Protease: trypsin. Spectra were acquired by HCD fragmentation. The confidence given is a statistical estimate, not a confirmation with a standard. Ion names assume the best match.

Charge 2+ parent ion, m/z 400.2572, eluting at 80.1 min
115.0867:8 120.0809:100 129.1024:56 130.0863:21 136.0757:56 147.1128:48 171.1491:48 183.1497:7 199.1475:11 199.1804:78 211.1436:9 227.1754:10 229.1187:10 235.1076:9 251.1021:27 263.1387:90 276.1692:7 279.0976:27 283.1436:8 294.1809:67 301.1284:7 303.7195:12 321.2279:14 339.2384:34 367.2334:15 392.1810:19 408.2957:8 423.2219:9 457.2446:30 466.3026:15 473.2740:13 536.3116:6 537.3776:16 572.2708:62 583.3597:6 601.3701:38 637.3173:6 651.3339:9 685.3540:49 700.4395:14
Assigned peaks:
- F immonium, 120.0809
- a2, 171.1491
- b2, 199.1475
- y2, 263.1387
- int. KPL, 339.2384
- y4, 473.2740
- b5, 537.3776
- y5, 601.3701
- y6, 700.4395
Candidate: VVKPLPF, probability 95%
Modified residues: none | Elemental formula: C41H66N8O8 | Monoisotopic mass: 798.5004 Da | Mass error: -0.6 ppm | Explained intensity: 34% | Bonds covered: 4 of 6 | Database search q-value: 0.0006 | Order not fixed by the main ion series: P4-L5, P6-F7